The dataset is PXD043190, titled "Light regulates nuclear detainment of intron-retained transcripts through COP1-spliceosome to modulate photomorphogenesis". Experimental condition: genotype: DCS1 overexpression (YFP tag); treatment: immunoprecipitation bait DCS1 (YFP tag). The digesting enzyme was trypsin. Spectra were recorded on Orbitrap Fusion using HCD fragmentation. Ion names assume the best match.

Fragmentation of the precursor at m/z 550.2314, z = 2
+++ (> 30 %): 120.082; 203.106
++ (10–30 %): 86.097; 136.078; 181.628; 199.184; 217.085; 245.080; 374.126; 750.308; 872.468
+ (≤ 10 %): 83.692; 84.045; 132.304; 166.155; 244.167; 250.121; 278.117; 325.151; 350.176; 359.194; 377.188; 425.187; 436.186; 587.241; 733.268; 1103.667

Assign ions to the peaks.
203.106	y2
120.082	F immonium
245.080	b2
374.126	b3
217.085	a2
750.308	b6
136.078	Y immonium
278.117	int(NY)
425.187	int(NYF)
377.188	int(VNY)
350.176	y3
587.241	b5
84.045	E-H2O immonium
250.121	int(NY-CO)

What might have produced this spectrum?
DEEVNYFPS
P(correct): 99%

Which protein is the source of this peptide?
Catalase-2 (CAT2, P25819), residues 387 to 395; the same sequence is also encoded elsewhere (other genes: 5).

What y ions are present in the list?
y2 and y3.

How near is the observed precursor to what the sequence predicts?
We calculate m/z 550.2326, so the error is -2.1 ppm.

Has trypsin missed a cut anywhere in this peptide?
It has none.